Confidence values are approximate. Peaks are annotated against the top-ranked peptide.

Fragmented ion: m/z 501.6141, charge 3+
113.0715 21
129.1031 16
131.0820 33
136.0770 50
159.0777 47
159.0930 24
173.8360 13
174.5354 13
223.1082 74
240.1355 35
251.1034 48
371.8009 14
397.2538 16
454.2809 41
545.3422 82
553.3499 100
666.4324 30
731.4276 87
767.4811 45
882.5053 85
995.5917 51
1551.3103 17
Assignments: {"397.2538": "y3", "454.2809": "y4", "553.3499": "y5", "666.4324": "y6", "767.4811": "y7", "882.5053": "y8", "995.5917": "y9", "159.0777": "b2", "129.1031": "y1-H2O", "240.1355": "b3-H2O", "131.0820": "a2", "223.1082": "int SY-CO", "251.1034": "int SY", "136.0770": "imm(Y)"}
First choice: GTVSYLDTIVGHLK, 0.99
PTMs: none
Molecular formula: C68H111N17O21
Calculated monoisotopic mass: 1501.8140 Da
Matched intensity: 71%
Bonds covered: 8 of 13
Termini: one end was not made by the enzyme

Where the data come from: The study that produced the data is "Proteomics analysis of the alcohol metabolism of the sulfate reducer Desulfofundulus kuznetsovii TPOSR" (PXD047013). Organism of origin: Desulfofundulus sp. TPOSR. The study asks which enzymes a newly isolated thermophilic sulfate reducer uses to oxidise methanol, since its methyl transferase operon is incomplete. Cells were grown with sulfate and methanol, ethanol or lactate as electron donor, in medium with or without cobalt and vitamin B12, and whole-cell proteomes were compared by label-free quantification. Protease for the digest: trypsin. Which instrument and fragmentation? Orbitrap Exploris 480 and HCD.